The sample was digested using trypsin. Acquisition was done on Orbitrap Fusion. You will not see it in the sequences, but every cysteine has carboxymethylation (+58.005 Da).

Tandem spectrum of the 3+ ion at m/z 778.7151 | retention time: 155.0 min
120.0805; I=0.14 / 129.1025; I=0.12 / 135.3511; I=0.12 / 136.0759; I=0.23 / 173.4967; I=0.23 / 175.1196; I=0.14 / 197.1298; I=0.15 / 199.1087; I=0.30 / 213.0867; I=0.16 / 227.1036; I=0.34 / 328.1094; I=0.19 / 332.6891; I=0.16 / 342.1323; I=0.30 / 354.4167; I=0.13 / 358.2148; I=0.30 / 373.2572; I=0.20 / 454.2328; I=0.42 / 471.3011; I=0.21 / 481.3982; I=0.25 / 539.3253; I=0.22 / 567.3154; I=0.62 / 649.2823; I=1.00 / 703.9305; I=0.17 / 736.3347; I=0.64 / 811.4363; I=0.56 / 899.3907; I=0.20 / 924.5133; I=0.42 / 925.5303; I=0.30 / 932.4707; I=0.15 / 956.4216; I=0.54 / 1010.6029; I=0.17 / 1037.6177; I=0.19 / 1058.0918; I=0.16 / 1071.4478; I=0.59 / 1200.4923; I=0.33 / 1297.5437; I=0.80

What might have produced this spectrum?
* PDLQLPFLLPEDGYSCDVVR (0.99)

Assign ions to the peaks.
y11²⁺ 649.2823
y11 1297.5437
y6 736.3347
b5 567.3154
y9 1071.4478
b7 811.4363
y8 956.4216
b8 924.5133
b4 454.2328
internal PE 227.1036
y10 1200.4923
internal PED 342.1323
internal PE-CO 199.1087
internal LPF 358.2148
imm(Y) 136.0759
a5 539.3253
internal LPFL 471.3011
y3 373.2572
y7 899.3907
b9 1037.6177
b2 213.0867
y1 175.1196
imm(F) 120.0805

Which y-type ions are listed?
y1, y3, y6, y7, y8, y9, y10 and y11.

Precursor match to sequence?
With a calculated m/z of 778.7156, the error comes to -0.6 ppm.